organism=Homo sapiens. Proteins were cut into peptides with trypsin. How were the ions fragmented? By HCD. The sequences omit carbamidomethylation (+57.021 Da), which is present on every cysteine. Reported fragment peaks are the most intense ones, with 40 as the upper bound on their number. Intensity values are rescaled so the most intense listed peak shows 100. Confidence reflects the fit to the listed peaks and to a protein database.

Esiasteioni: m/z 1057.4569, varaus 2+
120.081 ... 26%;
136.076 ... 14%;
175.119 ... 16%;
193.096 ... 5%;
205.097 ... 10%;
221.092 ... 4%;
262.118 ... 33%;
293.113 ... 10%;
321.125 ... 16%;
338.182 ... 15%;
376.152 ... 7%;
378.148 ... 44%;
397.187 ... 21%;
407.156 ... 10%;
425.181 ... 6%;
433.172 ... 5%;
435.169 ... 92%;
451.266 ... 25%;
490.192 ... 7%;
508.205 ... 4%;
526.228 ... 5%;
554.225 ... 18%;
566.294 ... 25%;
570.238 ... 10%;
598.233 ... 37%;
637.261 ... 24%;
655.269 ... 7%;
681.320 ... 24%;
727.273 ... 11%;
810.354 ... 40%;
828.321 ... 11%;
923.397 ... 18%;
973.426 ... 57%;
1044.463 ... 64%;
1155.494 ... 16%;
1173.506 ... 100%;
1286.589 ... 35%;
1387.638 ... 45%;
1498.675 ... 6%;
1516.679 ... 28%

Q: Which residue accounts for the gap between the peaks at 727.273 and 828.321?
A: The spacing comes out at 101.048. That corresponds to threonine (T), residue mass 101.048.

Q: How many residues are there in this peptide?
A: Peptide length = 17 residues.

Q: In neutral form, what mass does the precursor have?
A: That works out to 2112.899 Da: (m/z − 1.00728) × 2.

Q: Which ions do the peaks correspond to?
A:
- F immonium, 120.081
- Y immonium, 136.076
- y1, 175.119
- internal-GY-CO, 193.096
- internal-FG, 205.097
- internal-GY, 221.092
- internal-FGG, 262.118
- internal-YE, 293.113
- b2, 321.125
- y2, 338.182
- b3, 378.148
- internal-GGYE, 407.156
- internal-FGGY, 425.181
- b4, 435.169
- y3, 451.266
- y4, 566.294
- a5, 570.238
- b5, 598.233
- y5, 681.320
- b6, 727.273
- b7, 828.321
- b8-H2O, 923.397
- y7, 973.426
- y8, 1044.463
- y9-H2O, 1155.494
- y9, 1173.506
- y10, 1286.589
- y11, 1387.638
- y12-H2O, 1498.675
- y12, 1516.679

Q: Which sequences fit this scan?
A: [Acetyl]-MFGGYETIEAYEDDLYR (firm, 99%)

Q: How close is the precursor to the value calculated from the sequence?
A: The deviation from the calculated m/z of 1057.4566 is +0.3 ppm.

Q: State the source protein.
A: Zinc finger CCHC domain-containing protein 7 (ZCCHC7, Q8N3Z6), residues 2 to 18.

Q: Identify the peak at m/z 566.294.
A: It is y4 at m/z 566.294: the last 4 residues (DLYR), charge 1+.